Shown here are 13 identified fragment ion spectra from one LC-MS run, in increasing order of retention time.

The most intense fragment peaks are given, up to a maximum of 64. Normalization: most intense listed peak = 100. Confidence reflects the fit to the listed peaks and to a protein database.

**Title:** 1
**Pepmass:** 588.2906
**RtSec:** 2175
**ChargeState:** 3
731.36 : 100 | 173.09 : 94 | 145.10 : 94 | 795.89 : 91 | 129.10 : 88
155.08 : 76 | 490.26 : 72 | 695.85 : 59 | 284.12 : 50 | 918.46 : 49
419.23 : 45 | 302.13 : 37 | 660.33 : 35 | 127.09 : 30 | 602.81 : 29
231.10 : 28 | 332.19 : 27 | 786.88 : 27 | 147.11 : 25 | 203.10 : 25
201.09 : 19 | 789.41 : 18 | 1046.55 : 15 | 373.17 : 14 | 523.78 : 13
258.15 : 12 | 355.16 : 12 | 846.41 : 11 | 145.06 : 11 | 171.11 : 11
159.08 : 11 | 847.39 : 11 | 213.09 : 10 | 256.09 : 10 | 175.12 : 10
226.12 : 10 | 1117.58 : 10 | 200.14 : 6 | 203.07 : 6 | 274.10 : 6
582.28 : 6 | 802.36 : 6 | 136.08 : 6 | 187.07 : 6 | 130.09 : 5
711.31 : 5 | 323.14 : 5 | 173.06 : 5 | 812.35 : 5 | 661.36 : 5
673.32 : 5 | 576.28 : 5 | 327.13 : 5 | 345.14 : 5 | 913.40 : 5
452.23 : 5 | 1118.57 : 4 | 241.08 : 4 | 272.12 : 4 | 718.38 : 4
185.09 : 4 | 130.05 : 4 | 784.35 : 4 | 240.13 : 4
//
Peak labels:
- 147.11: y1 +K
- 332.19: y3 +GQ
- 419.23: y4 +S
- 490.26: y5 +A
- 789.41: y8 +EAV
- 918.46: y9 +E
- 1046.55: y10 +K
- 523.78: y10 2+
- 1117.58: y11 +A
- 602.81: y12 2+ +S
- 660.33: y13 2+ +D
- 695.85: y14 2+ +A
- 731.36: y15 2+ +A
- 795.89: y16 2+ +E
- 846.41: y17 2+ +T
- 173.09: b2 +AT
- 302.13: b3 +E
- 373.17: b4 +A
- 129.10: y1-H2O
- 130.09: y1-NH3
- 258.15: y2-NH3
- 786.88: y16-H2O 2+
- 155.08: b2-H2O
- 284.12: b3-H2O
- 355.16: b4-H2O
- 145.10: a2
- 582.28: precursor-H2O 3+
- 145.06: SG internal
- 159.08: SA internal
- 171.11: AV internal
- 187.07: AD internal
- 200.14: AK internal
- 201.09: EA internal
- 203.07: DS internal
- 203.10: TE-CO internal
- 213.09: TE-H2O internal
- 231.10: TE internal
- 256.09: ADS-H2O internal
- 272.12: EAA internal
- 274.10: ADS internal
- 345.14: AADS internal
Peptide: ATEAADSAKEEAVASGQK
Assignment confidence: 0.99
Lower-ranked matches: none in contention
Chemical formula: C71H119N21O31 | Mass error: +6.7 ppm | Explained intensity: 89% | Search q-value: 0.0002 | Order taken from the database: E11-V13, G16-Q17

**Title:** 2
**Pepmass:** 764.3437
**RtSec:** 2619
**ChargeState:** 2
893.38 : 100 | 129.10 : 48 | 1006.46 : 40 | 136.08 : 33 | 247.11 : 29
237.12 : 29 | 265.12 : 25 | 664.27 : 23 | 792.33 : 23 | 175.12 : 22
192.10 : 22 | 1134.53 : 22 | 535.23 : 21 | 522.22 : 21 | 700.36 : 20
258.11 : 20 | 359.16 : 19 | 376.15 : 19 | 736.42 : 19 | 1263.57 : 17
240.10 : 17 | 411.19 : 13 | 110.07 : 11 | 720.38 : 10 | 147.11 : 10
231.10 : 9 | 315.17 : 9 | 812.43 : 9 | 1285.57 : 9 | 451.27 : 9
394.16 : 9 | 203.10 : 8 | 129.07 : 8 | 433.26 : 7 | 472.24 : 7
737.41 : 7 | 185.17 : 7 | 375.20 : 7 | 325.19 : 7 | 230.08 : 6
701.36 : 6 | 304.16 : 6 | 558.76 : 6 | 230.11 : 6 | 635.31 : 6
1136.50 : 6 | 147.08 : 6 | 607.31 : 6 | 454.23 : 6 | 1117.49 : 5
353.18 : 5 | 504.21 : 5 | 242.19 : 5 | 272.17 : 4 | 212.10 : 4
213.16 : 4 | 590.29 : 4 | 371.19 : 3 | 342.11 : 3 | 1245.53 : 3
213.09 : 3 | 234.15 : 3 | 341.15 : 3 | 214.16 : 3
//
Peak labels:
- 175.12: y1 +R
- 304.16: y2 +E
- 375.20: y3 +A
- 535.23: y4 +C[Carbamidomethyl]
- 664.27: y5 +E
- 792.33: y6 +Q
- 893.38: y7 +T
- 1006.46: y8 +I
- 1134.53: y9 +Q
- 1263.57: y10 +E
- 265.12: b2 +YT
- 394.16: b3 +E
- 522.22: b4 +Q
- 635.31: b5 +I
- 558.76: y9-H2O 2+
- 247.11: b2-H2O
- 376.15: b3-H2O
- 504.21: b4-H2O
- 237.12: a2
- 607.31: a5
- 203.10: TE-CO internal
- 212.10: TQ-H2O internal
- 213.09: TE-H2O internal
- 230.11: TQ internal
- 231.10: TE internal
- 240.10: EQ-H2O internal
- 258.11: EQ internal
- 341.15: TEQ-H2O internal
- 353.18: EQI-H2O internal
- 359.16: TEQ internal
- 371.19: EQI internal
- 472.24: TEQI internal
- 136.08: immonium Y
Peptide: YTEQITQEC[Carbamidomethyl]AER
Assignment confidence: 0.99
Lower-ranked matches: none in contention
Chemical formula: C62H98N18O25S | Mass error: +3.7 ppm | Explained intensity: 67% | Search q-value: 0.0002 | Order taken from the database: Y1-T2

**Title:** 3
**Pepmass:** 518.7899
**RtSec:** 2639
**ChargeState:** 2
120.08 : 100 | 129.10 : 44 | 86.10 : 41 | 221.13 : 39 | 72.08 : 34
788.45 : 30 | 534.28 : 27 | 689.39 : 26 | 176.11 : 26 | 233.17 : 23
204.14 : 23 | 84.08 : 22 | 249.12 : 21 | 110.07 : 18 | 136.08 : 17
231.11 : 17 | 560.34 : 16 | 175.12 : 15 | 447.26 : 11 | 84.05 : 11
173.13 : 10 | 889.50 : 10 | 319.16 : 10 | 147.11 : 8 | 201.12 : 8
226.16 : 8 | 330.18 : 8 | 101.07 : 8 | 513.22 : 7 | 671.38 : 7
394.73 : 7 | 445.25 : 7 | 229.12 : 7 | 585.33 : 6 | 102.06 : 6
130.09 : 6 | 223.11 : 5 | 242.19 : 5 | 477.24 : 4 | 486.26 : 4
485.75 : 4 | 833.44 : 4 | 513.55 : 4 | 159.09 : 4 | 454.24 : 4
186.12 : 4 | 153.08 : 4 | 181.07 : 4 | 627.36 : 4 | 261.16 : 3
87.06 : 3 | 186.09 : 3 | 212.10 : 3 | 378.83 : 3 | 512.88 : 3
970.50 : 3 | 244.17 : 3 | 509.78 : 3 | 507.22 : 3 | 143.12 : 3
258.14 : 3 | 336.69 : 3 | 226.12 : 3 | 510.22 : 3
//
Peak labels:
- 147.11: y1 +K
- 204.14: y2 +G
- 319.16: y3 +D
- 447.26: y4 +K
- 560.34: y5 +I
- 689.39: y6 +E
- 788.45: y7 +V
- 394.73: y7 2+
- 889.50: y8 +T
- 445.25: y8 2+
- 249.12: b2 +FT
- 477.24: b4 +VE
- 833.44: b7 +IKD
- 129.10: y1-H2O
- 130.09: y1-NH3
- 186.12: y2-H2O
- 671.38: y6-H2O
- 231.11: b2-H2O
- 330.18: b3-H2O
- 221.13: a2
- 509.78: precursor-H2O 2+
- 173.13: TV-CO internal
- 201.12: TV internal
- 229.12: VE internal
- 242.19: IK internal
- 486.26: EIKD internal
- 72.08: immonium V
- 84.05: immonium E-H2O
- 84.08: immonium K-NH3
- 86.10: immonium L/I
- 102.06: immonium E
- 120.08: immonium F
Peptide: FTVEIKDGK
Assignment confidence: 0.99
Lower-ranked matches: none in contention
Chemical formula: C47H77N11O15 | Mass error: +5.0 ppm | Explained intensity: 71% | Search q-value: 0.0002 | Order taken from the database: none

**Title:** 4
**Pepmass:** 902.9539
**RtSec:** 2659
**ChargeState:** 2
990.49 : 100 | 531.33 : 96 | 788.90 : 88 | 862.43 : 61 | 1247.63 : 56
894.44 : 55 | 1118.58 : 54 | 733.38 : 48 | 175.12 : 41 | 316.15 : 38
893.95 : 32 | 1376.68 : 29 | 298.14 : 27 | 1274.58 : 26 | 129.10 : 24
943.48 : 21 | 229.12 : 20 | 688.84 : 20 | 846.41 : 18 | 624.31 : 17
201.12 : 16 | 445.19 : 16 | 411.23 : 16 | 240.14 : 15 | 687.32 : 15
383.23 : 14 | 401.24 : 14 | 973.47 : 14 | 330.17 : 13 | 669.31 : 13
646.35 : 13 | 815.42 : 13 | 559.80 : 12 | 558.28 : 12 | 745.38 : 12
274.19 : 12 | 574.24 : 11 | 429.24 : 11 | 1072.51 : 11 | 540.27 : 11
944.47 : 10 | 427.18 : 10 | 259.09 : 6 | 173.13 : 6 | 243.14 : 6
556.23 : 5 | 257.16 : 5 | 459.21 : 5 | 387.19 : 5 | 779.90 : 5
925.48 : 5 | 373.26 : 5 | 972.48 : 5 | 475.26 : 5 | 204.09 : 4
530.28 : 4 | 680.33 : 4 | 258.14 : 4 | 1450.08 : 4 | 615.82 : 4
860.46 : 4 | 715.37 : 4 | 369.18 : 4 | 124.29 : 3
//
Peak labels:
- 175.12: y1 +R
- 274.19: y2 +V
- 373.26: y3 +V
- 531.33: y5 +GT
- 646.35: y6 +D
- 733.38: y7 +S
- 862.43: y8 +E
- 990.49: y9 +Q
- 1118.58: y10 +K
- 559.80: y10 2+
- 1247.63: y11 +E
- 624.31: y11 2+
- 1376.68: y12 +E
- 688.84: y12 2+
- 745.38: y13 2+ +L
- 788.90: y14 2+ +S
- 846.41: y15 2+ +D
- 229.12: b2 +LD
- 316.15: b3 +S
- 429.24: b4 +L
- 558.28: b5 +E
- 687.32: b6 +E
- 815.42: b7 +K
- 943.48: b8 +Q
- 1274.58: b11 +ESD
- 257.16: y2-NH3
- 715.37: y7-H2O
- 972.48: y9-H2O
- 973.47: y9-NH3
- 680.33: y12-NH3 2+
- 298.14: b3-H2O
- 411.23: b4-H2O
- 540.27: b5-H2O
- 669.31: b6-H2O
- 201.12: a2
- 401.24: a4
- 530.28: a5
- 893.95: precursor-H2O 2+
- 894.44: precursor-NH3 2+
- 240.14: EK-H2O internal
- 243.14: LE internal
- 258.14: EK internal
- 259.09: EE internal
- 330.17: SLE internal
- 369.18: EEK-H2O internal
- 387.19: EEK internal
- 445.19: DSLE internal
- 459.21: SLEE internal
Peptide: LDSLEEKQESDGTVVR
Assignment confidence: 0.99
Lower-ranked matches: none in contention
Chemical formula: C74H125N21O31 | Mass error: +4.5 ppm | Explained intensity: 90% | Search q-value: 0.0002 | Order taken from the database: G12-T13

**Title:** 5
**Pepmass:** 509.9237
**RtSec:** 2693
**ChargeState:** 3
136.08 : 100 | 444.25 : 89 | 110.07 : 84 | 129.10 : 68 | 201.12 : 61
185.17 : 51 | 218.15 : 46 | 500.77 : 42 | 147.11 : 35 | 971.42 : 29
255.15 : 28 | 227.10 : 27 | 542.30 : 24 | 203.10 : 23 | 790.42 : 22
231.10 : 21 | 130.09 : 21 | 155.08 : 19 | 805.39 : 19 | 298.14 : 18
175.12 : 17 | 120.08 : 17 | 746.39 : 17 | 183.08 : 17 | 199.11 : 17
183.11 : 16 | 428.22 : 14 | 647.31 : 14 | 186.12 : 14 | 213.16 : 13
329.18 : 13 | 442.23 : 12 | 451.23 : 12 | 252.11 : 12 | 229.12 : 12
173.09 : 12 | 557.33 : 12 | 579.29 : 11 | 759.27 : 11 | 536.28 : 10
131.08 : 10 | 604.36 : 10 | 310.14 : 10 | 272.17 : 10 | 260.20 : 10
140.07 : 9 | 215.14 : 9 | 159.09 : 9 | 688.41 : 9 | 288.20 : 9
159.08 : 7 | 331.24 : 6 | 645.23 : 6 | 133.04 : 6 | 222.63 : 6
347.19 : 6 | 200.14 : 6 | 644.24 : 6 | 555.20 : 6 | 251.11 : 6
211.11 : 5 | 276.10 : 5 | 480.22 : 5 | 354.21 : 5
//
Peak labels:
- 147.11: y1 +K
- 218.15: y2 +A
- 347.19: y3 +E
- 444.25: y4 +P
- 222.63: y4 2+
- 557.33: y5 +I
- 213.16: b2 +VL
- 579.29: b5 +NHD
- 971.42: b8 +YND
- 129.10: y1-H2O
- 130.09: y1-NH3
- 200.14: y2-H2O
- 201.12: y2-NH3
- 329.18: y3-H2O
- 185.17: a2
- 199.11: PE-CO internal
- 227.10: PE internal
- 229.12: DI internal
- 252.11: NH internal
- 298.14: PEA internal
- 480.22: LNHD internal
- 110.07: immonium H
- 136.08: immonium Y
Peptide: VLNHDYNDIPEAK
Assignment confidence: 0.99
Lower-ranked matches: none in contention
Chemical formula: C67H102N18O23 | Mass error: +8.3 ppm | Explained intensity: 58% | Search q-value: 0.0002 | Order taken from the database: V1-L2, N3-D5, Y6-D8

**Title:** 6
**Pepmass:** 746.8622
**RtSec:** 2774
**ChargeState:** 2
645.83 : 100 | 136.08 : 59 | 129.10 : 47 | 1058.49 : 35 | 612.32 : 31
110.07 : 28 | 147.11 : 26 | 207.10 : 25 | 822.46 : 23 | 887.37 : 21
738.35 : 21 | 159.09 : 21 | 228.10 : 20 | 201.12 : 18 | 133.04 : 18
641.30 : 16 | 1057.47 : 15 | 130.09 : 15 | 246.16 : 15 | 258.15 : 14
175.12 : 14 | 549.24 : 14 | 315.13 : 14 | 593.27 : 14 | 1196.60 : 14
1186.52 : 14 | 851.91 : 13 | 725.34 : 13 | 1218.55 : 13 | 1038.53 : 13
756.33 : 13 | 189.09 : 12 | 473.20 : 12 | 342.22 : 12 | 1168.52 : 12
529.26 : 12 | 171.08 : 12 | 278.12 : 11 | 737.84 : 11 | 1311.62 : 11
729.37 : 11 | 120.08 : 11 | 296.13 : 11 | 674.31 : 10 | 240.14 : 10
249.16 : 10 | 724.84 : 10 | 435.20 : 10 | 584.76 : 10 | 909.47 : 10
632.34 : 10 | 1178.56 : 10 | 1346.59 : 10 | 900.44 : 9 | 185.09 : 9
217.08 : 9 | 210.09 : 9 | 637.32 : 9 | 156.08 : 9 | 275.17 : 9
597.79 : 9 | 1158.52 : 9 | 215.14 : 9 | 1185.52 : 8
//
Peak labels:
- 147.11: y1 +K
- 275.17: y2 +Q
- 435.20: y3 +C[Carbamidomethyl]
- 593.27: y5 +SA
- 645.83: y11 2+
- 900.44: b8
- 1058.49: b10 +SA
- 1218.55: b11 +C[Carbamidomethyl]
- 1346.59: b12 +Q
- 129.10: y1-H2O
- 130.09: y1-NH3
- 258.15: y2-NH3
- 637.32: y11-NH3 2+
- 737.84: precursor-H2O 2+
- 738.35: precursor-NH3 2+
- 133.04: immonium C(cam)
Peptide: SDLRGEIESAC[Carbamidomethyl]QK
Assignment confidence: 0.90
Lower-ranked matches: none in contention
Chemical formula: C59H101N19O24S | Mass error: +7.4 ppm | Explained intensity: 34% | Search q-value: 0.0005 | Order taken from the database: S1-D2, L3-E8, S9-A10

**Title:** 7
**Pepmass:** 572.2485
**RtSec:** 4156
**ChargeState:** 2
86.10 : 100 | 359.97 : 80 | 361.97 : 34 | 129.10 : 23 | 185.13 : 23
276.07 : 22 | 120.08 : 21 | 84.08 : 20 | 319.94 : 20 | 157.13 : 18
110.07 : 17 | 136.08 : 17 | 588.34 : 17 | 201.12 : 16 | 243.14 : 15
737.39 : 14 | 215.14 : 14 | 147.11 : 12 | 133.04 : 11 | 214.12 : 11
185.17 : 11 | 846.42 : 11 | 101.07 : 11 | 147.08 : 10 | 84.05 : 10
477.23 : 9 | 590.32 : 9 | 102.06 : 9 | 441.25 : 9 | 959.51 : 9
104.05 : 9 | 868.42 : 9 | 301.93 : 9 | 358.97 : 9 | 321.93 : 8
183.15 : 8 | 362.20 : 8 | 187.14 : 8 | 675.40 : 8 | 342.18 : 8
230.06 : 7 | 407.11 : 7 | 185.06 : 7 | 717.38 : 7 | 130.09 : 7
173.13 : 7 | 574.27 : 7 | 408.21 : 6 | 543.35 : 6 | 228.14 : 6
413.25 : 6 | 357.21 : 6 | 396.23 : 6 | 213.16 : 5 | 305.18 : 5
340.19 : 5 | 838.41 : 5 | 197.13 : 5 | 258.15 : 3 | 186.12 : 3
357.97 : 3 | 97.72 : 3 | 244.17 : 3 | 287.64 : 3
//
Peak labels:
- 147.11: y1 +K
- 362.20: y3 +NT
- 477.23: y4 +D
- 590.32: y5 +L
- 737.39: y6 +F
- 868.42: y7 +M
- 276.07: b2 +C[Carbamidomethyl]D
- 407.11: b3 +M
- 129.10: y1-H2O
- 130.09: y1-NH3
- 133.04: a1
- 84.08: immonium K-NH3
- 86.10: immonium L/I
- 104.05: immonium M
- 120.08: immonium F
Peptide: C[Carbamidomethyl]DMFLDNTK
Assignment confidence: 0.99
Lower-ranked matches: none in contention
Chemical formula: C47H74N12O17S2 | Mass error: +7.7 ppm | Explained intensity: 35% | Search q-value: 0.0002 | Order taken from the database: C1-D2, N7-T8

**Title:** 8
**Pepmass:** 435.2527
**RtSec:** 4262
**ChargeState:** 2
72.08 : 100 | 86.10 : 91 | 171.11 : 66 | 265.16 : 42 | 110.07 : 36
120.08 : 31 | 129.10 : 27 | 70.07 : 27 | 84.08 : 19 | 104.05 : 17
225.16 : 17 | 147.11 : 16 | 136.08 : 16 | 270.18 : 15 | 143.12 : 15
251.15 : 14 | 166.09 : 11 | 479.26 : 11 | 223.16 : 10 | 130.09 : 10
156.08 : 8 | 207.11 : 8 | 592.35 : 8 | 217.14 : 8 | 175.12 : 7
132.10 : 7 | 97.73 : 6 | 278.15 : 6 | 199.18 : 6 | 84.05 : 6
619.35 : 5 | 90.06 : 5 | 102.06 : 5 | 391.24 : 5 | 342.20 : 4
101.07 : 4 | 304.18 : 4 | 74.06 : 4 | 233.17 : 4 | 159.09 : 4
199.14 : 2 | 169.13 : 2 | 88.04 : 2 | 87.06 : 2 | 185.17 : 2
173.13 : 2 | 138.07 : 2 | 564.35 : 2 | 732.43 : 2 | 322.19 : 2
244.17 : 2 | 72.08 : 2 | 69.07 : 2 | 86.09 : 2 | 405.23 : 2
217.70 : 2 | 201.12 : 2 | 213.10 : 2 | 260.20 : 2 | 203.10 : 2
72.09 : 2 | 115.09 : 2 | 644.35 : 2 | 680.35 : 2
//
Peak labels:
- 147.11: y1 +K
- 278.15: y2 +M
- 391.24: y3 +L
- 619.35: y5 +LD
- 732.43: y6 +L
- 251.15: b2 +HL
- 479.26: b4 +LD
- 592.35: b5 +L
- 129.10: y1-H2O
- 130.09: y1-NH3
- 223.16: a2
- 564.35: a5
- 342.20: LLD internal
- 84.08: immonium K-NH3
- 86.10: immonium L/I
- 88.04: immonium D
- 104.05: immonium M
- 110.07: immonium H
Peptide: HLLDLMK
Assignment confidence: 0.98
Lower-ranked matches: none in contention
Chemical formula: C39H68N10O10S | Mass error: +7.8 ppm | Explained intensity: 38% | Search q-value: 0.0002 | Order taken from the database: L3-D4

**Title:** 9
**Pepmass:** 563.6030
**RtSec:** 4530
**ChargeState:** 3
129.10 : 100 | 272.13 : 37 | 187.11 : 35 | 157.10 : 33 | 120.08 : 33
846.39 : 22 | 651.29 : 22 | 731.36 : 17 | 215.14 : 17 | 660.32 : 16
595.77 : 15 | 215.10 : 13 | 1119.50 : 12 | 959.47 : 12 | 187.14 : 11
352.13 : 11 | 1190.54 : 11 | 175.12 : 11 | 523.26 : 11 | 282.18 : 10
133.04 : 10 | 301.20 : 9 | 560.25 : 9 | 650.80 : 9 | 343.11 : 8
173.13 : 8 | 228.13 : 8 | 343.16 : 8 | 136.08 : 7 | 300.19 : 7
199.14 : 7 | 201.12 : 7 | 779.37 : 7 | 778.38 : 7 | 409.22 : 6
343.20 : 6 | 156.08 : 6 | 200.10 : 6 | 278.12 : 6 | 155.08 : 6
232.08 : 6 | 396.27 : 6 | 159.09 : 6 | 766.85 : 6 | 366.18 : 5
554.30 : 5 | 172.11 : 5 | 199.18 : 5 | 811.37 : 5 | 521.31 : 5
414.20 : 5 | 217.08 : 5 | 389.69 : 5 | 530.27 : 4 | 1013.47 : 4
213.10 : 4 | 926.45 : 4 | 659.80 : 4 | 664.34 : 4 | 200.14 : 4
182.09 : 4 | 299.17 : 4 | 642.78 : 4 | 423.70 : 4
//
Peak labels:
- 175.12: y1 +R
- 409.22: y3 +SF
- 523.26: y4 +N
- 660.32: y5 +H
- 731.36: y6 +A
- 366.18: y6 2+
- 846.39: y7 +D
- 423.70: y7 2+
- 959.47: y8 +L
- 1119.50: y9 +C[Carbamidomethyl]
- 560.25: y9 2+
- 1190.54: y10 +A
- 595.77: y10 2+
- 659.80: y11 2+ +Q
- 766.85: y13 2+ +DV
- 157.10: b2 +GV
- 272.13: b3 +D
- 650.80: y11-H2O 2+
- 651.29: y11-NH3 2+
- 129.10: a2
- 172.11: QA-CO internal
- 187.11: VD-CO internal
- 200.10: QA internal
- 215.10: VD internal
- 228.13: VQ internal
- 232.08: AC[Carbamidomethyl] internal
- 299.17: VQA internal
- 343.16: DVQ internal
- 414.20: DVQA internal
- 120.08: immonium F
- 133.04: immonium C(cam)
Peptide: GVDVQAC[Carbamidomethyl]LDAHNSFR
Assignment confidence: 0.99
Lower-ranked matches: none in contention
Chemical formula: C70H109N23O24S | Mass error: +8.0 ppm | Explained intensity: 69% | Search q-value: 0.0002 | Order taken from the database: G1-V2, S13-F14

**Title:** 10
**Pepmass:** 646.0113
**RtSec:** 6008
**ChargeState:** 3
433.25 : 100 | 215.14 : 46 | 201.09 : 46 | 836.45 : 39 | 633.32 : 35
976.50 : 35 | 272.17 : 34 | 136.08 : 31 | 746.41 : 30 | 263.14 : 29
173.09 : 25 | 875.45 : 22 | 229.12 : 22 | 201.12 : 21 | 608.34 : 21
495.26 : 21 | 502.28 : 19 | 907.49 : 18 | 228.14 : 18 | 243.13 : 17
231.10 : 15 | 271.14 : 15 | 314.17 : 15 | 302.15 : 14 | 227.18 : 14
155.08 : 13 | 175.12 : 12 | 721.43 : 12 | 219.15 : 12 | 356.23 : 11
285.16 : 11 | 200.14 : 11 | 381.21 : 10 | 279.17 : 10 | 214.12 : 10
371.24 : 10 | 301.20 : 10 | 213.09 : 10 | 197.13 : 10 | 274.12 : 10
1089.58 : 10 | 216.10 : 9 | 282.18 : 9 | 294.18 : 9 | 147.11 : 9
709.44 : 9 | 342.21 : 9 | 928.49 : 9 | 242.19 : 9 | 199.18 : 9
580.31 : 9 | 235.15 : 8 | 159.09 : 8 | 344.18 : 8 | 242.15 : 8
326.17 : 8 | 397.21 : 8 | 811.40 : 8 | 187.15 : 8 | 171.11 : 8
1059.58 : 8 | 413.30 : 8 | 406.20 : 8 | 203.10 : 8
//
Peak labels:
- 147.11: y1 +K
- 294.18: y2 +F
- 381.21: y3 +S
- 495.26: y4 +N
- 608.34: y5 +L
- 721.43: y6 +L
- 836.45: y7 +D
- 907.49: y8 +A
- 242.19: b2 +LK
Peptide: LKDLEGASNTADLLNSFK
Assignment confidence: 0.90
Lower-ranked matches: none in contention
Chemical formula: C84H138N22O30 | Mass error: +8.8 ppm | Explained intensity: 14% | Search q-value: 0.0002 | Order taken from the database: L1-K2, D3-T10

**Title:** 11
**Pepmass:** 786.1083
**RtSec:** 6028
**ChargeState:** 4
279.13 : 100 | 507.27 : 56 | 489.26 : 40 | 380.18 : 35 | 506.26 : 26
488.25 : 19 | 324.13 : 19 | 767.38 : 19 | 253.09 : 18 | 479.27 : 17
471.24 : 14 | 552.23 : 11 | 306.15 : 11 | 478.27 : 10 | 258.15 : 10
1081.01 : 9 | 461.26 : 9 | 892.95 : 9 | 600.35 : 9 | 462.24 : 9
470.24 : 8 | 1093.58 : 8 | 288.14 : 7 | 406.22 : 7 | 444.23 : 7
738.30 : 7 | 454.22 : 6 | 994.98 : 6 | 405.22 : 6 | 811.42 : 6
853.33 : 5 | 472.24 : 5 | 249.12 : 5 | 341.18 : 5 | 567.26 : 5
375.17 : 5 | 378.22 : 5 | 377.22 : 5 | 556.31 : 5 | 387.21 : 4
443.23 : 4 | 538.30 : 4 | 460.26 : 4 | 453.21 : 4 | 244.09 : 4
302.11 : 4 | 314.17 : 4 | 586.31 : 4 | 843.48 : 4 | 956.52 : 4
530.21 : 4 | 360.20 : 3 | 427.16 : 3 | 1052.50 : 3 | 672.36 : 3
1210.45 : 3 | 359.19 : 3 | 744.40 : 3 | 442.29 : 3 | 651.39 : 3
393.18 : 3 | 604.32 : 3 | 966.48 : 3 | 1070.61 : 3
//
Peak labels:
- 442.29: y4
- 600.35: y6 +GT
- 956.52: y9 +ENL
- 1093.58: y10 +H
- 672.36: y12 2+ +HI
- 811.42: y14 2+ +YD
- 892.95: y15 2+ +Y
- 966.48: y16 2+ +F
- 994.98: y17 2+ +G
- 1052.50: y18 2+ +D
- 1081.01: y19 2+ +G
- 253.09: b2 +DH
- 324.13: b3 +A
- 552.23: b5 +PM
- 738.30: b6 +W
- 853.33: b7 +D
- 427.16: b7 2+
- 1210.45: b11
- 530.21: PMWD internal
Peptide: DHAPMWDQGDGFYYDHIHENLGTGPLR
Assignment confidence: 0.99
Lower-ranked matches: none in contention
Chemical formula: C140H193N39O43S | Mass error: +6.5 ppm | Explained intensity: 20% | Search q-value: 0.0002 | Order taken from the database: D1-H2, P4-M5, Y14-D15, H16-I17, E19-L21, G22-T23, G24-R27

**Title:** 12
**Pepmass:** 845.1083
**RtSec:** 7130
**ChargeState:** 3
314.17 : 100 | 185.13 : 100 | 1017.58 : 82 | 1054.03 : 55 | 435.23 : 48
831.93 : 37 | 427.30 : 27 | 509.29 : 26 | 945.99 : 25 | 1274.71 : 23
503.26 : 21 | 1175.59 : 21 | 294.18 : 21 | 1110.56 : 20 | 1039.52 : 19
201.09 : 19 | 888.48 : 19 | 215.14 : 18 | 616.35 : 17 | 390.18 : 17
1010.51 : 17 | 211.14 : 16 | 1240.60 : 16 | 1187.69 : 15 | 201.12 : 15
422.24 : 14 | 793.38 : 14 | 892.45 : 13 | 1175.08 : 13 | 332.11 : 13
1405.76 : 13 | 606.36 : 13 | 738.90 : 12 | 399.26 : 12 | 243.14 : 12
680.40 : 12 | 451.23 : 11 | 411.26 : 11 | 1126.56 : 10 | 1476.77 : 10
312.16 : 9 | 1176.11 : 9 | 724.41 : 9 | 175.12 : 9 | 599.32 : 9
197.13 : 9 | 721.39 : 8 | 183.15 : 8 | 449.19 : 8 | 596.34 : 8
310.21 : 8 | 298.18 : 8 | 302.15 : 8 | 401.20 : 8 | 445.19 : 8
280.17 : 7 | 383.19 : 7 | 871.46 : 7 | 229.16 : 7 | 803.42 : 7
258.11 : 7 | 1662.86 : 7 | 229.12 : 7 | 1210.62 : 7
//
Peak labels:
- 294.18: y2 +FK
- 422.24: y3 +Q
- 606.36: y5 +AI
- 721.39: y6 +D
- 1017.58: y9 +PAK
- 509.29: y9 2+
- 1187.69: y11 +GI
- 1274.71: y12 +S
- 1405.76: y13 +M
- 1476.77: y14 +A
- 738.90: y14 2+
- 803.42: y15 2+ +E
- 1662.86: y16 +G
- 831.93: y16 2+
- 888.48: y17 2+ +L
- 945.99: y18 2+ +D
- 1010.51: y19 2+ +E
- 1054.03: y20 2+ +S
- 1110.56: y21 2+ +L
- 1175.08: y22 2+ +E
- 1210.62: y23 2+ +A
- 185.13: b2 +LA
- 314.17: b3 +E
- 183.15: IP-CO internal
- 201.09: AE internal
- 201.12: LS internal
- 211.14: IP internal
- 215.14: EL-CO internal
- 229.12: DL internal
- 243.14: EL internal
- 258.11: GEA internal
- 332.11: SED internal
- 401.20: AELS internal
- 445.19: LSED internal
- 596.34: PAKDAI internal
- 1175.59: y22 2+ 13C
Peptide: LAELSEDLGEAMSGIPAKDAIQFK
Assignment confidence: 0.99
Lower-ranked matches: none in contention
Chemical formula: C111H181N27O38S | Mass error: +9.8 ppm | Explained intensity: 69% | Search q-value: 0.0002 | Order taken from the database: G14-I15, P16-K18, A20-I21, F23-K24

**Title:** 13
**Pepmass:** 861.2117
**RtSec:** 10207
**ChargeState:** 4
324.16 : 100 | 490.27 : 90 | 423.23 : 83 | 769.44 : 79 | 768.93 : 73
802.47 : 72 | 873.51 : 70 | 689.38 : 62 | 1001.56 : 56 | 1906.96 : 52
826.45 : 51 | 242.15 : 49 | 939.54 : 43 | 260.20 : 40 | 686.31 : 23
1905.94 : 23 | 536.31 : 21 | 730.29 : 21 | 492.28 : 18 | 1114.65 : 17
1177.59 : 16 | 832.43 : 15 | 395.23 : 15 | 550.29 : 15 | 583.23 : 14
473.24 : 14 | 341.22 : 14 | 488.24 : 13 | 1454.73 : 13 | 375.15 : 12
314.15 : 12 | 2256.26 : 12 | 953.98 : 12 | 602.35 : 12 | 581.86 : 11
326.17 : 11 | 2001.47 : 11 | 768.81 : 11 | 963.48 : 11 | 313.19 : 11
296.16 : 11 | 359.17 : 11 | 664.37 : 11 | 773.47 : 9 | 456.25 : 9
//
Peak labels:
- 260.20: y2 +LK
- 602.35: y5 +NEV
- 689.38: y6 +S
- 802.47: y7 +I
- 873.51: y8 +A
- 1001.56: y9 +Q
- 1114.65: y10 +I
- 768.93: y14 2+
- 375.15: b4
- 488.24: b5 +I
- 963.48: b9
- 832.43: b16 2+
- 1905.94: b18 +IE
- 492.28: y9-H2O 2+
- 313.19: IQA internal
- 324.16: EPP internal
- 326.17: PEV internal
- 423.23: PPEV internal
- 456.25: NEVL internal
- 536.31: PPEVI internal
- 664.37: PPEVIQ internal
- 769.44: y14 2+ 13C
Peptide: TASDIIQYALDKAADSIEPPEVIQAISNEVLK
Assignment confidence: 0.90
Lower-ranked matches: none in contention
Chemical formula: C152H249N37O53 | Mass error: +7.3 ppm | Explained intensity: 61% | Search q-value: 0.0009 | Order taken from the database: T1-D4, I6-A9, L10-S16, I17-E18, P19-V22, N28-V30, L31-K32

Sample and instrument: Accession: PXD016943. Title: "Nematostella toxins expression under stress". The sample originates from Nematostella vectensis. Enzymatic digestion was performed using trypsin. Spectra from Q Exactive, fragmentation method HCD.